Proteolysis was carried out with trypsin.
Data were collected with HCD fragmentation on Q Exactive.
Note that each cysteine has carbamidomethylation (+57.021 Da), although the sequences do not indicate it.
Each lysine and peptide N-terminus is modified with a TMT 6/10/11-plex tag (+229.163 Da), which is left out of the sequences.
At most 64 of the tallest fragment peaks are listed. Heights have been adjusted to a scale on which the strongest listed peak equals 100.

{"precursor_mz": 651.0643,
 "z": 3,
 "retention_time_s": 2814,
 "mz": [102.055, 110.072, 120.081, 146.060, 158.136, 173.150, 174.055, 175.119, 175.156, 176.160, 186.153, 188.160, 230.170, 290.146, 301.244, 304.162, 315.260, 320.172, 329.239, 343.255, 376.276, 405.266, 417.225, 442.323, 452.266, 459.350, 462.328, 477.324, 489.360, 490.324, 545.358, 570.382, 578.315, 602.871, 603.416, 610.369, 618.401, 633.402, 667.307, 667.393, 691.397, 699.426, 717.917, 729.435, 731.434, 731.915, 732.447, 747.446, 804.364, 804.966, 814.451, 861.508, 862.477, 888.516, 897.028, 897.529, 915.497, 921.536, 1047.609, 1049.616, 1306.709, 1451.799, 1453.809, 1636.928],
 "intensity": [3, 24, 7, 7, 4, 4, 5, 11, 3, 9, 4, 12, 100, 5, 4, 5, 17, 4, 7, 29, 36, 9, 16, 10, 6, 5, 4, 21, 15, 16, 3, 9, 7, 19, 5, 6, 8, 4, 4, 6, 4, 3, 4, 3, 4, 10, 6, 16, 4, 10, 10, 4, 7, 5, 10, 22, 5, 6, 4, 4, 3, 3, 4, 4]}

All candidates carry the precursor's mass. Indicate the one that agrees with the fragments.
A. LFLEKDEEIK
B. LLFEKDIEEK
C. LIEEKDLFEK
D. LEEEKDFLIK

A - LFLEKDEEIK.

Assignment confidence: firm
Identified fragments: 376.276 y1+ | 489.360 y2+ | 618.401 y3+ | 747.446 y4+ | 862.477 y5+ | 610.369 y6++ | 731.434 y8++ | 804.966 y9++ | 343.255 b1+ | 490.324 b2+ | 732.447 b4+ | 545.358 b5++ | 602.871 b6++ | 667.393 b7++ | 731.915 b8++ | 729.435 y4-H2O+ | 315.260 a1+ | 462.328 a2+ | 102.055 imm E | 120.081 imm F | 230.170 whole tag